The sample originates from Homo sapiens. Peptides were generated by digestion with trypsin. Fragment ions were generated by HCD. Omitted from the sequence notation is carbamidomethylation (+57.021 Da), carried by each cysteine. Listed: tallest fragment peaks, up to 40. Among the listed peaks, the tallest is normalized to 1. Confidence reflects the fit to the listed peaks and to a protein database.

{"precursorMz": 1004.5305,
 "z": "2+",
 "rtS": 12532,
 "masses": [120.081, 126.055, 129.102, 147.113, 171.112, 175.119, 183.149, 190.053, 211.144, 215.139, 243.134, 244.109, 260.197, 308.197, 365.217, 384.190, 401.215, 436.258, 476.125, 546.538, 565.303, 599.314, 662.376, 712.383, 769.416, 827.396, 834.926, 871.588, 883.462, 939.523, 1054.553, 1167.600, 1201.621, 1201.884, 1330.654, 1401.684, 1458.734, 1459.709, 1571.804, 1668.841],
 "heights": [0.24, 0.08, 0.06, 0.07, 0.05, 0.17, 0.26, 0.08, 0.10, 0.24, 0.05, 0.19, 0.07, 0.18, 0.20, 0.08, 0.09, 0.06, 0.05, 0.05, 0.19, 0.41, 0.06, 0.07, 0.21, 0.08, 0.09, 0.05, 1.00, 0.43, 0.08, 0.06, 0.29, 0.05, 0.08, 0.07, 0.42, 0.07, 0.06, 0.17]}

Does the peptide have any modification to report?
Nope.

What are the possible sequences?
ELPPLGAEFDGLGLPTPER
Probability: 0.90

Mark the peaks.
F immonium	120.081
LG internal	171.112
y(1)	175.119
LP-28 internal	183.149
LP internal	211.144
a(2)	215.139
b(2)	243.134
LPP internal	308.197
PPLG internal	365.217
y(3)-17	384.190
y(3)	401.215
PPLGA internal	436.258
y(5)	599.314
y(7)	769.416
y(16)^2	834.926
y(17)^2	883.462
y(9)	939.523
y(10)	1054.553
y(11)	1201.621
y(12)	1330.654
y(13)	1401.684
y(14)	1458.734
y(15)	1571.804
y(16)	1668.841

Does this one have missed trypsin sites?
Zero.